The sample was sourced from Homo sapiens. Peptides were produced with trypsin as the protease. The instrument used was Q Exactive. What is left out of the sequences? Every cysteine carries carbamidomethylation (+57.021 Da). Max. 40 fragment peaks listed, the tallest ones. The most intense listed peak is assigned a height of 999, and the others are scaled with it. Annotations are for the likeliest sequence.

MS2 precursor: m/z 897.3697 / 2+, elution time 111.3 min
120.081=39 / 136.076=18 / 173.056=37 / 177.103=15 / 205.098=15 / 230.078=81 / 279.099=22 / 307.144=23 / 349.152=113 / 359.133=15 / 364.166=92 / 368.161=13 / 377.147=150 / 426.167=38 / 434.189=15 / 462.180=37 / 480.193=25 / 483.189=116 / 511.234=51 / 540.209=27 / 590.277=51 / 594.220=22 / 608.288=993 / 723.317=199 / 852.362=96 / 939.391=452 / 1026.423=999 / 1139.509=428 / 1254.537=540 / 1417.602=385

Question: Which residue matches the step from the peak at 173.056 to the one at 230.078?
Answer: The gap equals 57.022 and corresponds to glycine (G), which has a residue mass of 57.021.

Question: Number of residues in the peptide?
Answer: Peptide length = 15 residues.

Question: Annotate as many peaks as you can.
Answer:
y2 +CK: 307.144
y3 +G: 364.166
y4 +F: 511.234
y5 +P: 608.288
y6 +D: 723.317
y7 +E: 852.362
y8 +S: 939.391
y9 +S: 1026.423
y10 +L: 1139.509
y11 +D: 1254.537
y12 +Y: 1417.602
b1 +[Carbamyl]-E: 173.056
b2 +G: 230.078
b3 +F: 377.147
b4 +Y: 540.209
b3-H2O: 359.133
a3: 349.152
internal GF-CO: 177.103
internal GF: 205.098
internal YD: 279.099
internal GFY: 368.161
internal FYD: 426.167
internal PFGC: 462.180
internal GFYD: 483.189
imm. F: 120.081
imm. Y: 136.076

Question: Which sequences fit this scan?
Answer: [Carbamyl]-EGFYDLSSEDPFGCK
Match probability: 0.85
Next best: -

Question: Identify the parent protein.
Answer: Laminin subunit beta-1 (LAMB1, P07942), residues 442 to 456.

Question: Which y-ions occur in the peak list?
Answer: y2, y3, y4, y5, y6, y7, y8, y9, y10, y11 and y12.

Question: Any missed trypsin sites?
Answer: Zero.